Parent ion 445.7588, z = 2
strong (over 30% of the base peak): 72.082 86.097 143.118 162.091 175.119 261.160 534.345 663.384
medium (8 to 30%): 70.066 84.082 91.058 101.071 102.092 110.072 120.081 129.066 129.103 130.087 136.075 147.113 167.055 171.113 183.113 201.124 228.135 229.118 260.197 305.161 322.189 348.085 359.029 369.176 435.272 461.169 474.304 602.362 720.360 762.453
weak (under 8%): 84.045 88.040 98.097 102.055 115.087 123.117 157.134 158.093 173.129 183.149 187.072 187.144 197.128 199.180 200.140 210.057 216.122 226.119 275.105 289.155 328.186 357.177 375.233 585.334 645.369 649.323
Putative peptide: GAVEVLFR, probability 99%
PTMs: none
Elemental formula: C41H67N11O11
Theoretical neutral mass: 889.5022 Da
Matched intensity: 62%
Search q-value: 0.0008
Taxon: Caenorhabditis elegans
Neutral mass: 889.503 Da
Labelled peaks: y1 = 175.119, y2 = 322.189, y3 = 435.272, y4 = 534.345, y5 = 663.384, y6 = 762.453, b2 = 129.066, b3 = 228.135, b4 = 357.177, y1-NH3 = 158.093, y2-NH3 = 305.161, y5-H2O = 645.369, a2 = 101.071, a3 = 200.140, internal AV-CO = 143.118, internal AV = 171.113, internal VE-CO = 201.124, internal VE = 229.118, internal LF = 261.160, internal VEV = 328.186, immonium V = 72.082, immonium E-H2O = 84.045, immonium L/I = 86.097, immonium E = 102.055, immonium F = 120.081

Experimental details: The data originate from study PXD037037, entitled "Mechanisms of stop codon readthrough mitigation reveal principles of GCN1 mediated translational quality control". The study covers Caenorhabditis elegans and Homo sapiens. Enzyme used for proteolysis: trypsin. Fragmentation was carried out by HCD, with Q Exactive HF as the instrument.